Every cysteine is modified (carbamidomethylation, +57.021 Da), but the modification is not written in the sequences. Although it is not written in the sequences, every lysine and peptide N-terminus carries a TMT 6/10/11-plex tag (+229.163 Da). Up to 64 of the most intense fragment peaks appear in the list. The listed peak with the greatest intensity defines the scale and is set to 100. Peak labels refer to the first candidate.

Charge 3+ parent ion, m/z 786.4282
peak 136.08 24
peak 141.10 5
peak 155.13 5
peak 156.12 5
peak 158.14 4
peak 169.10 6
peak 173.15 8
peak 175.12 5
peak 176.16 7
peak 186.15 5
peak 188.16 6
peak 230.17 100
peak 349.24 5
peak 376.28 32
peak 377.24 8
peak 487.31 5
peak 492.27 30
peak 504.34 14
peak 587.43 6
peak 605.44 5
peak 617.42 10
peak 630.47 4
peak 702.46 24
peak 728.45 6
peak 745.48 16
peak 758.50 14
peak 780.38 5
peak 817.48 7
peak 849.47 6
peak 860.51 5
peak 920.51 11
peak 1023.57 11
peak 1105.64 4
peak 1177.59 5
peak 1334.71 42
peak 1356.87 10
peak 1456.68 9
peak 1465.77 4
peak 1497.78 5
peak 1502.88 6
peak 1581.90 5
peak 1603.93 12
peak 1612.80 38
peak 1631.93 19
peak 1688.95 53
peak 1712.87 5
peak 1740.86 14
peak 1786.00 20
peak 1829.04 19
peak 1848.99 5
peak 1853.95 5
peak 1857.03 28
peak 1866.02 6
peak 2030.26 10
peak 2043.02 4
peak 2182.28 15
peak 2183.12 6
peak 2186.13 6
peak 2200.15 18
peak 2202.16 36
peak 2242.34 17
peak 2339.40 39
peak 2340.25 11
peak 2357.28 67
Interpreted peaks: 376.28 y1, 504.34 y2, 617.42 y3, 745.48 y4, 860.51 y5, 1023.57 y6, 1866.02 y11, 377.24 b1, 492.27 b2, 1105.64 b5, 1334.71 b7, 1497.78 b8, 1612.80 b9, 1740.86 b10, 1853.95 b11, 487.31 y2-NH3, 728.45 y4-NH3, 1848.99 y11-NH3, 349.24 a1, 1712.87 a10, 2357.28 prec, 136.08 imm(Y), 230.17 intact tag
Best candidate: FDQQKNDYDQLQK
Certainty: 99%
Alternative assignments: none found
Elemental formula: C96[13C]12H168N23[15N]3O32; Calculated mass: 2356.2632 Da; Bonds covered: 9 of 12; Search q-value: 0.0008; Species: Homo sapiens; Precursor neutral mass: 2356.263 Da; Order not fixed by the main ion series: Q3-K5, N6-D7

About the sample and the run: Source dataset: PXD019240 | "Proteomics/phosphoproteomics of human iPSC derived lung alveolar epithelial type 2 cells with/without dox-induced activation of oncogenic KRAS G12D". The sample originates from Homo sapiens. Protein cleavage by trypsin. Spectra from Q Exactive HF-X. Charge deconvolution was applied to those fragments whose charge was readable.